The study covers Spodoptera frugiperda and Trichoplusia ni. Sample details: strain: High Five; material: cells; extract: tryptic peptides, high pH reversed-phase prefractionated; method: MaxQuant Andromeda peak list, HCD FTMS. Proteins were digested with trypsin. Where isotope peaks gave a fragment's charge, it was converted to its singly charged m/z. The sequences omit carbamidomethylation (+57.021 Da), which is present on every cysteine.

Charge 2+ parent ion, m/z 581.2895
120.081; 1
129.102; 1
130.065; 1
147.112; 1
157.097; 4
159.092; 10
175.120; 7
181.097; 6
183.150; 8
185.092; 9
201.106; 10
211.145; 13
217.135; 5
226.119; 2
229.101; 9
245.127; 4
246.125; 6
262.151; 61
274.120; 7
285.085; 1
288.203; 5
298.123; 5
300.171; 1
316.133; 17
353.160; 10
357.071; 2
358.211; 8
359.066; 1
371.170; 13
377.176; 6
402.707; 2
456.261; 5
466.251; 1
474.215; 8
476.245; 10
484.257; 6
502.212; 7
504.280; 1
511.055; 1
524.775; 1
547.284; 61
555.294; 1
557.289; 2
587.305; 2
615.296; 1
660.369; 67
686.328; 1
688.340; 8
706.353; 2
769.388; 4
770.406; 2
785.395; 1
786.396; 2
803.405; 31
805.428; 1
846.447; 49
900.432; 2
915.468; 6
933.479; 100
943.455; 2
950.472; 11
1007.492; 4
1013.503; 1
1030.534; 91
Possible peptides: {"MPSWLAVDSR": "firm"}
Mods: none
Calculated mass: 1160.5648 Da
Mass error: -0.3 ppm
Bond coverage: 9 of 9
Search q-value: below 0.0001
Order not shown by the fragments: none
Marked peaks:
157.097 internal PS-CO
159.092 immonium W
175.120 y1+
185.092 internal PS
201.106 a2+
229.101 b2+
245.127 y2-NH3+
246.125 internal SW-CO
262.151 y2+
274.120 internal SW
298.123 b3-H2O+
300.171 internal WL
316.133 b3+
353.160 internal PSW-H2O
371.170 internal PSW
377.176 y3+
474.215 a4+
476.245 y4+
484.257 internal PSWL
502.212 b4+
547.284 y5+
555.294 internal PSWLA
587.305 a5+
615.296 b5+
660.369 y6+
686.328 b6+
785.395 b7+
846.447 y7+
900.432 b8+
915.468 y8-H2O+
933.479 y8+
1013.503 y9-NH3+
1030.534 y9+